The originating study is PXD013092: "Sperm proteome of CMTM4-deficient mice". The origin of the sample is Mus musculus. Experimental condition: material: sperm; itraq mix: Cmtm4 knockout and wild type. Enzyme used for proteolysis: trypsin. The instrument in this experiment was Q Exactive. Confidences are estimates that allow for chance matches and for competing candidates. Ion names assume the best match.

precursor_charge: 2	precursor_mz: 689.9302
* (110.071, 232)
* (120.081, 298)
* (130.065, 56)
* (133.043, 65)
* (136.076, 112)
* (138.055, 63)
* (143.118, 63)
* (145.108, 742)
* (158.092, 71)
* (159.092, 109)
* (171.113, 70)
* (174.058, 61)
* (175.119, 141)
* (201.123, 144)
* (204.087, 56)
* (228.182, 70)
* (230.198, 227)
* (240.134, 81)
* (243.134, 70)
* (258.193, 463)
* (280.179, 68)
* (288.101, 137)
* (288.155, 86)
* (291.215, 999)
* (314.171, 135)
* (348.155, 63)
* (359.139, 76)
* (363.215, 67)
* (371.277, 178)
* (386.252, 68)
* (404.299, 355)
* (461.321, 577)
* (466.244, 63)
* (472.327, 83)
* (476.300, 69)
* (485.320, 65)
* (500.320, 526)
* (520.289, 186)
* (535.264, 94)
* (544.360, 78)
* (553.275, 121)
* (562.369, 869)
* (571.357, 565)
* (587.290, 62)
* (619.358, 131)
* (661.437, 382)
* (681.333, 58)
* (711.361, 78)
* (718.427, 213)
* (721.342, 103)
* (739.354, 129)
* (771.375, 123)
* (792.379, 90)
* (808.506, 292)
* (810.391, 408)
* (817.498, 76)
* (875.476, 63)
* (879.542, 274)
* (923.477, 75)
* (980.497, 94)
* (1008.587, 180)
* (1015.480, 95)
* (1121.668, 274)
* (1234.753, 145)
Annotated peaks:
- 291.215: y1
- 562.369: y4
- 145.108: tag ion
- 461.321: y3
- 571.357: b4
- 500.320: b3
- 258.193: b1
- 661.437: y5
- 404.299: y2
- 120.081: Imm-F
- 808.506: y6
- 879.542: y7
- 1121.668: y9
- 230.198: a1
- 718.427: b5
- 1008.587: y8
- 371.277: b2
- 201.123: VT internal
- 314.171: LEA internal
- 472.327: a3
- 544.360: y4-H2O
- 817.498: b6
- 243.134: LE internal
- 171.113: GL internal
- 348.155: EAF internal
- 143.118: GL-CO internal
Candidate sequences:
1. [iTRAQ4plex]-ILEAFVTGLK[iTRAQ4plex] (0.99)
Chemical formula: C60[13C]6H111N13[15N]2O16
Precursor error: -1.2 ppm
Intensity explained: 68%
Order taken from the database: none